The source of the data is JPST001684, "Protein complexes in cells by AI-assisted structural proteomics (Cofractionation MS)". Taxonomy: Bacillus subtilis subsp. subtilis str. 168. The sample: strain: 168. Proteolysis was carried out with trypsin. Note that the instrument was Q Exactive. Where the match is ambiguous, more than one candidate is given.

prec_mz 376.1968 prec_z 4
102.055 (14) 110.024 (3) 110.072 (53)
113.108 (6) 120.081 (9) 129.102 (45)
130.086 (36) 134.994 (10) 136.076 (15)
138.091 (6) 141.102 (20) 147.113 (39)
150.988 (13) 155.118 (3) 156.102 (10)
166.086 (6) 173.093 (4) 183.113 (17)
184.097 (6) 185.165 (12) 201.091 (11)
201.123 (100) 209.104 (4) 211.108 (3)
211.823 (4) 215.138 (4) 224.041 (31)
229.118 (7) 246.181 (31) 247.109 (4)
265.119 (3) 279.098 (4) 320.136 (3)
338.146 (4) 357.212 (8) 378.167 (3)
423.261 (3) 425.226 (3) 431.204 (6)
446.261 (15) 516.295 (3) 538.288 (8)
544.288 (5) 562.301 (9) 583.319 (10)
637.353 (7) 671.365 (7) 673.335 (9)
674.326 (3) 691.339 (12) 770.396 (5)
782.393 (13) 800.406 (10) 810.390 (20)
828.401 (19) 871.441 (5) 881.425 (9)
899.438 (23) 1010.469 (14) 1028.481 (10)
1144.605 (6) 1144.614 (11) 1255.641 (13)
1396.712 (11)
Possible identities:
#1 DLEYRIEHAEVK (confidence 99%)
Modified residues: none | Elemental formula: C66H104N18O22 | Calculated monoisotopic mass: 1500.7573 Da | Mass error: +0.6 ppm | Matched intensity: 52% | Backbone bonds with an ion: 6 of 11 | Residues whose order the peaks leave open: D1-L2, Y4-E7, A9-E10
Peak annotations: 102.06 -> imm. E, 110.07 -> imm. H, 129.10 -> y1-H2O, 130.09 -> y1-NH3, 136.08 -> imm. Y, 147.11 -> y1, 201.12 -> a2, 209.10 -> internal-HA, 211.11 -> b2-H2O, 229.12 -> b2, 246.18 -> y2, 320.14 -> internal-EHA-H2O, 338.15 -> internal-EHA, 357.21 -> y3-H2O, 425.23 -> y10+++, 446.26 -> y4, 562.30 -> internal-LEYR, 583.32 -> y5, 1144.61 -> y9, 1255.64 -> y10-H2O